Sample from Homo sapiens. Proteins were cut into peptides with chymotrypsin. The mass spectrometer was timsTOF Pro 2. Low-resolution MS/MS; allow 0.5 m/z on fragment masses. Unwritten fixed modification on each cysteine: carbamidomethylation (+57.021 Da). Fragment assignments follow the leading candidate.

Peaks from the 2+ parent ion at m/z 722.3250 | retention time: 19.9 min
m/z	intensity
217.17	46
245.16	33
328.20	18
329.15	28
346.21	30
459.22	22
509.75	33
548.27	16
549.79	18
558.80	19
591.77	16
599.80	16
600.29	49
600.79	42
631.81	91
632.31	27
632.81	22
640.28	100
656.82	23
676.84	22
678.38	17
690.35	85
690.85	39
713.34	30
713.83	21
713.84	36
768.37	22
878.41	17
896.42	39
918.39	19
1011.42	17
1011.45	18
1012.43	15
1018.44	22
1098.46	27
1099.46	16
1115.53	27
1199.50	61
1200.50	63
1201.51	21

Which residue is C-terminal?
It is tyrosine (Y).

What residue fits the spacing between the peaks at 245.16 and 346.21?
A residue mass of 101.05, that of threonine (T), matches the observed gap of 101.05.

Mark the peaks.
* 329.15 = y(2)
* 640.28 = y(5)
* 768.37 = y(6)
* 896.42 = y(7)
* 1011.45 = y(8)
* 1098.46 = y(9)
* 1199.50 = y(10)
* 600.29 = y(10)(2+)
* 656.82 = y(11)(2+)
* 245.16 = b(2)
* 346.21 = b(3)
* 548.27 = b(5)
* 1115.53 = b(10)
* 631.81 = b(11)(2+)
* 878.41 = y(7)-H2O
* 328.20 = b(3)-H2O
* 217.17 = a(2)
* 713.34 = precursor-H2O(2+)
* 1099.46 = y(9)+i

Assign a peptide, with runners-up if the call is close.
1) MLTSDQKPDVM(ox)Y - 99%

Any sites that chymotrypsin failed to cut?
The count is 1, after L2.

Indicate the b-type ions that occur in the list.
b2, b3, b5, b10 and b11.